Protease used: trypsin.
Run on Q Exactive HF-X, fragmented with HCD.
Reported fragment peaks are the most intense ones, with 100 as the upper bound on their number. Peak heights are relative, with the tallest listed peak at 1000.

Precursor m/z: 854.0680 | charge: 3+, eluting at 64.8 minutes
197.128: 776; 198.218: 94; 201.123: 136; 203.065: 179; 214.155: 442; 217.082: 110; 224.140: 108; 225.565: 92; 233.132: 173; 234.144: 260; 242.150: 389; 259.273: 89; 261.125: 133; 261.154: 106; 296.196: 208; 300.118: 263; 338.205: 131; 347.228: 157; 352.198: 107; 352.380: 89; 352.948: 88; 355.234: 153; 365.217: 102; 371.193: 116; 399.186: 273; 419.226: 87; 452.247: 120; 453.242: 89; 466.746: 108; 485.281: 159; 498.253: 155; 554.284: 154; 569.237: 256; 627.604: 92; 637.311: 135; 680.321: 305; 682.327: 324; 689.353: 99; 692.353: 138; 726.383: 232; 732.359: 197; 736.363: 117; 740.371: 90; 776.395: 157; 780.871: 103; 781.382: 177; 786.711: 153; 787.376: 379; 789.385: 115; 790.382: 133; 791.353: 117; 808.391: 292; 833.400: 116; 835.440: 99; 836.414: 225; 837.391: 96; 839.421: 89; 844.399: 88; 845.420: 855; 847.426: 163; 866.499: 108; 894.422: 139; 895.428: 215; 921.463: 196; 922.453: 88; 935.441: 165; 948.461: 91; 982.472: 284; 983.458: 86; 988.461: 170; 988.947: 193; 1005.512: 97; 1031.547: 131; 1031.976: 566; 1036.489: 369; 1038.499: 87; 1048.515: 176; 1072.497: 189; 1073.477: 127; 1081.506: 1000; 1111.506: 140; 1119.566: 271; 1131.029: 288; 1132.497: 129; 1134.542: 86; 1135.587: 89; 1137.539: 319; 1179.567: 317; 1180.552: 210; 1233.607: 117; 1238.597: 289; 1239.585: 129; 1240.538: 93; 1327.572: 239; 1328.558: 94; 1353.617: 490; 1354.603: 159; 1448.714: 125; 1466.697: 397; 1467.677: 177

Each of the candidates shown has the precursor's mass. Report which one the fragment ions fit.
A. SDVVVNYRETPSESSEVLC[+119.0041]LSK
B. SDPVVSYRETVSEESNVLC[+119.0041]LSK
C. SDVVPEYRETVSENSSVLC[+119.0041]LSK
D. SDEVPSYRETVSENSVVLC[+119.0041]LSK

SDPVVSYRETVSEESNVLC[+119.0041]LSK, candidate B.

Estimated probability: 0.90
Identified fragments:
b2	203.065
y2	234.144
PVV internal	296.196
b3	300.118
y3	347.228
a4	371.193
b4	399.186
b5	498.253
y4	569.237
y5	682.327
b14-H2O²⁺	780.871
y6	781.382
y20³⁺	786.711
b15²⁺	833.400
y7	895.428
y8	982.472
y16²⁺	988.461
y17²⁺	1031.976
y18-H2O²⁺	1072.497
y18²⁺	1081.506
y9	1111.506
y19²⁺	1131.029
b10	1134.542
y20²⁺	1179.567
b11	1233.607
y10	1240.538
y11	1327.572